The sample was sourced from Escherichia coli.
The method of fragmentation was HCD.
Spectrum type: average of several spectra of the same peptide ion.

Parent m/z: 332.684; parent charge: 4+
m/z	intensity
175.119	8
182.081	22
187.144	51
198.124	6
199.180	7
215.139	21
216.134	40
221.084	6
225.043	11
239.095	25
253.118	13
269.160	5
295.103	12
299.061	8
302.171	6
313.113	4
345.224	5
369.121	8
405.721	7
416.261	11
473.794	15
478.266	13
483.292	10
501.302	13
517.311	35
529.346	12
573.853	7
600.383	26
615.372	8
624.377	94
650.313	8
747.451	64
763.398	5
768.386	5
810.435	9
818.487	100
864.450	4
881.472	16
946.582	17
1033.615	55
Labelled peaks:
m/z 175.119: y1
m/z 345.224: y3
m/z 416.261: y4
m/z 529.346: y5
m/z 600.383: y6
m/z 747.451: y7
m/z 818.487: y8
m/z 946.582: y9
m/z 473.794: y9^2+
m/z 1033.615: y10
m/z 517.311: y10^2+
m/z 573.853: y11^2+
m/z 295.103: b2
m/z 483.292: b5-H3PO4
m/z 198.124: internal SK-H2O
m/z 216.134: internal SK
Suggested sequence: T[Phospho]LSKAFALAGLR
Confidence: medium, 75%
Also possible: TLS[Phospho]KAFALAGLR (very low, 25%)
Positional isomers that this scan does not fully resolve.
Source protein: Histidinol-phosphate aminotransferase (hisC, P06986)
Position in protein: 211-222
Protein's organism: Escherichia coli